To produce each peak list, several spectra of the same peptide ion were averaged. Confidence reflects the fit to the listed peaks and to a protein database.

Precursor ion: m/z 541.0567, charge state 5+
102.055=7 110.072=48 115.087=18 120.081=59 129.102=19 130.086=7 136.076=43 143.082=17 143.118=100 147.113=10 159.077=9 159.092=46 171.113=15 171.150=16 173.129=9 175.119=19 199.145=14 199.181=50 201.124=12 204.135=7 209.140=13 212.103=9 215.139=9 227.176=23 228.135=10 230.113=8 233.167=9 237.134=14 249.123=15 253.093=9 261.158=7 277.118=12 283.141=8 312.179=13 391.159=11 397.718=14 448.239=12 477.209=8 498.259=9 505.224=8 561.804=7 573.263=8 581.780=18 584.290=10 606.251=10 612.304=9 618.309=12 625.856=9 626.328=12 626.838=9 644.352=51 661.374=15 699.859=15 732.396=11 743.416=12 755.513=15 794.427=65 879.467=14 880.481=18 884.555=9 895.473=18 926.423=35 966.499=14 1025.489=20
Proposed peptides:
1. GIEIHDEPDAWYLHVGAGENWHR, strong
Mods: none
Share of listed intensity explained: 34%
Protein's organism: Escherichia coli
Order not fixed by the main ion series: G1-I2, E3-L13, G16-E19
Marked peaks: imm E 102.06, imm H 110.07, imm Y 136.08, a2 143.12, imm W 159.09, b2 171.11, y1 175.12, int(VGA) 228.14, y2 312.18, y3 498.26, y10-NH3++ 573.26, y10++ 581.78, y4 612.30, y8 926.42, y9 1025.49

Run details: The sample derives from Escherichia coli. The spectra were recorded with HCD fragmentation.